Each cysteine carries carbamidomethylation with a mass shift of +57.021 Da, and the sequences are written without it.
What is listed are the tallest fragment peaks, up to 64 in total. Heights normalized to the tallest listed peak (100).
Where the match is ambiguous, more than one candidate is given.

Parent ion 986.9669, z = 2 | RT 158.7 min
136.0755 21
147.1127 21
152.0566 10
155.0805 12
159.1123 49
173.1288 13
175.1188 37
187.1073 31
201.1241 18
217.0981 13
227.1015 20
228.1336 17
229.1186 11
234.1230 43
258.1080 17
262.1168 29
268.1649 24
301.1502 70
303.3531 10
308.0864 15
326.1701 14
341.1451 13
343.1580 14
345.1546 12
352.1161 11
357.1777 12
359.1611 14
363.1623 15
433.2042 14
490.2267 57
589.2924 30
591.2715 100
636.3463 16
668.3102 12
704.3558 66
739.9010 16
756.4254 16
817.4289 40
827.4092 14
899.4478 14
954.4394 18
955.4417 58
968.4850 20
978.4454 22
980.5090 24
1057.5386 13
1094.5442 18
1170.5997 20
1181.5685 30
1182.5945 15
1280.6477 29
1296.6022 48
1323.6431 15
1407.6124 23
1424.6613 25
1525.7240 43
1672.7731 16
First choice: SVNFTQDSNYLLTGGNDK (firm, 99%)
Modifications: none
Chemical formula: C84H129N23O32
Monoisotopic mass: 1971.9174 Da
Precursor mass error: +0.9 ppm
Intensity explained: 53%
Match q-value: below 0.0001
Taxon: Danio rerio
Order not fixed by the main ion series: S1-V2, Y10-L11, G15-D17
Interpreted peaks: 136.08 Imm-Y, 147.11 y1, 159.11 a2, 187.11 b2, 234.12 int. NF-CO, 262.12 int. NF, 301.15 b3, 345.15 int. NFT-H2O, 363.16 int. NFT, 433.20 y4, 490.23 y5, 591.27 y6, 704.36 y7, 978.45 parent-NH3 2+, 980.51 y9, 1094.54 y10, 1181.57 y11, 1296.60 y12, 1424.66 y13, 1525.72 y14, 1672.77 y15

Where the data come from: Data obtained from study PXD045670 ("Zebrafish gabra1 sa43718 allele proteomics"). In terms of species, the sample is from Danio rerio. Recorded for this sample: material: whole brain homogenate. Digest: trypsin. Spectrometer: Q Exactive.